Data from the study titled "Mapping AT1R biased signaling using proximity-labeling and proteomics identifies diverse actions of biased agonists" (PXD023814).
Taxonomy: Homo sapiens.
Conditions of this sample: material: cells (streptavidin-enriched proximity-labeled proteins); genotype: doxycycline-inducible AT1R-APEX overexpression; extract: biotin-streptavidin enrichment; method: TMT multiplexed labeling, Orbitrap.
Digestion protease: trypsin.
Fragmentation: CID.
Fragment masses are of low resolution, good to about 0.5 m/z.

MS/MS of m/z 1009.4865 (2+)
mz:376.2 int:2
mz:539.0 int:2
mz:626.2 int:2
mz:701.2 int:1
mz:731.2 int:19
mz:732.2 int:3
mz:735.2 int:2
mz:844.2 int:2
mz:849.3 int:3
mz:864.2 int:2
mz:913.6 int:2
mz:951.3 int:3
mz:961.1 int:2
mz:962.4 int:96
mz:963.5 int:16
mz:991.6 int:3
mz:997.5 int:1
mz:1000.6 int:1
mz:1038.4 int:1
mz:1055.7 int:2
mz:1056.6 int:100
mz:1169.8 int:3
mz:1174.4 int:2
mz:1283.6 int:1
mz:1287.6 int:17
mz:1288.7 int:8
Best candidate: [TMT6plex]-FASAENIPDLPYDYSS
How sure: 0.90
Modifications: a TMT 6/10/11-plex tag on the N-terminus
Chemical formula: C89[13C]4H133N18[15N]O31
Bond coverage: 5 of 15
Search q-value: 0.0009
Species: Homo sapiens
Observed mass: 2016.958 Da
Specificity: one end was not made by the enzyme
Residues whose order the peaks leave open: F1-E5, P8-D9, P11-S16
Peak annotations: {"731.2": "y6", "732.2": "y6 isotope", "735.2": "b5", "844.2": "y7", "849.3": "b6", "962.4": "b7", "963.5": "b7 isotope", "1056.6": "y9", "1174.4": "b9", "1287.6": "b10", "1288.7": "b10 isotope"}